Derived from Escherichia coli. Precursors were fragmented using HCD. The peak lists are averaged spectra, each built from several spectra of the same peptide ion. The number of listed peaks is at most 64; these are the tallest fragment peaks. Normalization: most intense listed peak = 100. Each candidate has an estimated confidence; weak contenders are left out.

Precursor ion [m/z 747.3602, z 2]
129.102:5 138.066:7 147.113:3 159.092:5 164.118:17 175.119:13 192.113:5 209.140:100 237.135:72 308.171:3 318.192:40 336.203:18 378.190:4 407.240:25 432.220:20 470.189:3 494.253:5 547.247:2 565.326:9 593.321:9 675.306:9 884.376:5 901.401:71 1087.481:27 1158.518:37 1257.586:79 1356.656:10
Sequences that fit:
1. HVVAWPEQDQER (0.99)
PTMs: none
Monoisotopic mass: 1492.7059 Da
Matched intensity: 92%
Protein: Cytochrome bd-II ubiquinol oxidase subunit 1 (appC, P26459)
Residues: 270-281
Taxon: Escherichia coli
Residues the ladder does not order: P6-E7, Q10-E11
Annotation:
129.102 5 ?
138.066 7 ?
147.113 3 ?
159.092 5 imm(W)
164.118 17 ?
175.119 13 y1
192.113 5 ?
209.140 100 a2
237.135 72 b2
308.171 3 ?
318.192 40 b3-H2O
336.203 18 b3
378.190 4 ?
407.240 25 b4
432.220 20 y3
470.189 3 int(PEQD)
494.253 5 ?
547.247 2 y4
565.326 9 a5
593.321 9 b5
675.306 9 y5
884.376 5 y7-NH3
901.401 71 y7
1087.481 27 y8
1158.518 37 y9
1257.586 79 y10
1356.656 10 y11